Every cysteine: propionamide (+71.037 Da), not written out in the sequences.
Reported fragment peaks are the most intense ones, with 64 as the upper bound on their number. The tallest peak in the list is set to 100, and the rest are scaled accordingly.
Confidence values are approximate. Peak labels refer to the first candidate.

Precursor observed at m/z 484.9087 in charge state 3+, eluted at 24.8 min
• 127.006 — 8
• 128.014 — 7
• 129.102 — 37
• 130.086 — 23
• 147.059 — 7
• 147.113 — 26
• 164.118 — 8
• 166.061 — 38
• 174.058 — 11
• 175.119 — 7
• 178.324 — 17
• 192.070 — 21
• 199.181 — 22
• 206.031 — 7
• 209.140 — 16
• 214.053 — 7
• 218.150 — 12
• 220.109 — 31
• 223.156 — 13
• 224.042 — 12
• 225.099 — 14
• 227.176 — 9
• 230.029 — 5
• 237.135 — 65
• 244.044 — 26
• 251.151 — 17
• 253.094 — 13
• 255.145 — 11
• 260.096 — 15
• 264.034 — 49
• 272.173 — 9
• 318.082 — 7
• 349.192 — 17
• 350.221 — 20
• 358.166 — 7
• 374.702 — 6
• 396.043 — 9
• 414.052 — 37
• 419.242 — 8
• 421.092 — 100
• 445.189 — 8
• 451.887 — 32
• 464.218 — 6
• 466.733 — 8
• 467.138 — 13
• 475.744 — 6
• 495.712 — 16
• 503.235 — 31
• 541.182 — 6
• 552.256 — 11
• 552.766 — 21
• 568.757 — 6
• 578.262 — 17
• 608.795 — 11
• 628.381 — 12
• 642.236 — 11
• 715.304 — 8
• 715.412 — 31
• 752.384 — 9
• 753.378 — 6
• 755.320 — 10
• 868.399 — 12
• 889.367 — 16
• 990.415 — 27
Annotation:
  147.113 y1+
  218.150 y2+
  349.192 y3+
  464.218 y4+
  578.262 y5+
  358.166 y6++
  889.367 y7+
  445.189 y7++
  990.415 y8+
  495.712 y8++
  552.256 y9++
  608.795 y10++
  451.887 y11+++
  237.135 b2+
  350.221 b3+
  552.766 b9++
  129.102 y1-H2O+
  130.086 y1-NH3+
  209.140 a2+
  541.182 int(CHND)
Suggested sequence: VHLITCHNDMAK 0.99
PTMs: only the fixed ones
Share of listed intensity explained: 35%
Bonds covered: 11 of 11
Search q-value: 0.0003

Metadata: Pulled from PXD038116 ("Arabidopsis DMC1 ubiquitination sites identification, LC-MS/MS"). In vitro ubiquitinated recombinant DMC1 reduced with DTT, alkylated with acrylamide, FASP trypsin digestion; nanoLC (EASY-nLC 1200, C18) on Orbitrap Fusion Lumos, data-dependent HCD MS/MS. Conditions of this sample: organism: Arabidopsis thaliana; material: recombinant DMC1 protein purified from Escherichia coli; treatment: in vitro ubiquitination assay. Proteins were proteolysed with trypsin. Instrument used: Orbitrap Fusion Lumos.